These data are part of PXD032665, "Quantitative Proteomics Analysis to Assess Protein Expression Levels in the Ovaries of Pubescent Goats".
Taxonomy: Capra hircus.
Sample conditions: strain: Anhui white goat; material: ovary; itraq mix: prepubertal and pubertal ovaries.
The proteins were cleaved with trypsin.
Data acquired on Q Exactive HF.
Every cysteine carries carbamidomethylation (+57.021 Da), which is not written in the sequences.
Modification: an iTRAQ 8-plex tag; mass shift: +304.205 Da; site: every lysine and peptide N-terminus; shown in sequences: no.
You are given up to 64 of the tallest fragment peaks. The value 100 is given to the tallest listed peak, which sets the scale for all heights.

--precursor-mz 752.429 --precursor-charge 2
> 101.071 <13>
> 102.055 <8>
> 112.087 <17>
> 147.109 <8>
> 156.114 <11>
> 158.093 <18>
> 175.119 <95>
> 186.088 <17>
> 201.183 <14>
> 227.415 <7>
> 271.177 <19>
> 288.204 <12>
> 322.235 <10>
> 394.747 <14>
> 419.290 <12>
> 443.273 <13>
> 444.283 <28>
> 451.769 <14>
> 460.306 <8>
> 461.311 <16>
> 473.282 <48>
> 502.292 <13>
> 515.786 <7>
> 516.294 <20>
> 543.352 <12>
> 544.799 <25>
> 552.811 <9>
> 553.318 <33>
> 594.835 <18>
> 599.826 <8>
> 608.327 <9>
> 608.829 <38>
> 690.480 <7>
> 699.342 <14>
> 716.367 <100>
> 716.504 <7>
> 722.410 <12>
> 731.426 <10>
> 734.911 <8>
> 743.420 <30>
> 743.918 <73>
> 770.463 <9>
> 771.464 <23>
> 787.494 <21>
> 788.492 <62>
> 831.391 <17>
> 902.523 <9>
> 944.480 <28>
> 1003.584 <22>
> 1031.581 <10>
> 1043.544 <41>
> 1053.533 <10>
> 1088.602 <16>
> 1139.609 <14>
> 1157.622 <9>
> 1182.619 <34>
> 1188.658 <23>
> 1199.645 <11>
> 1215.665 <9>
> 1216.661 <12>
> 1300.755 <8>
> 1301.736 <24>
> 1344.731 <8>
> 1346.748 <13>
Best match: RVLDNEGQLR
Reliability: 0.99
Modifications: only the fixed ones | Theoretical neutral mass: 1502.8472 Da | Matched intensity: 68% | Bond coverage: 9 of 9
Assigned peaks: 101.071 immonium Q, 102.055 immonium E, 112.087 immonium R-NH3, 158.093 y1-NH3, 175.119 y1, 186.088 int. GQ, 271.177 y2-NH3, 288.204 y2, 451.769 b5++, 461.311 b1, 473.282 y4, 516.294 b6++, 543.352 b2-NH3, 544.799 b7++, 599.826 b8-H2O++, 608.829 b8++, 699.342 y6-NH3, 716.367 y6, 743.420 p-H2O++, 743.918 p-NH3++, 771.464 b4-NH3, 788.492 b4, 831.391 y7, 902.523 b5, 944.480 y8, 1003.584 a6, 1031.581 b6, 1043.544 y9, 1088.602 b7, 1188.658 a8, 1199.645 b8-NH3, 1216.661 b8